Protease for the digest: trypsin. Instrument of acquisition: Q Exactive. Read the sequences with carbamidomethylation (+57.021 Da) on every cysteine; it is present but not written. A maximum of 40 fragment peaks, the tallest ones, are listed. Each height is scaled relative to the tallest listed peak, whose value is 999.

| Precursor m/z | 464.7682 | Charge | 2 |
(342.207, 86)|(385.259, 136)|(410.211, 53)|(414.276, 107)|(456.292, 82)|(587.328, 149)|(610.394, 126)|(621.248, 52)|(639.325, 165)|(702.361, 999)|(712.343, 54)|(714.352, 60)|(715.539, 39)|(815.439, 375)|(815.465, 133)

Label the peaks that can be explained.
342.21 → b3+
385.26 → y3+
456.29 → y4+
587.33 → y5+
702.36 → y6+
815.44 → y7+

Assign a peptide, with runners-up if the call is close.
LLDMAPIR
Confidence: 0.99

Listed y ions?
y3, y4, y5, y6 and y7.

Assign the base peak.
mz=702.361; ion=y6+; description=the last 6 residues (DMAPIR), charge 1+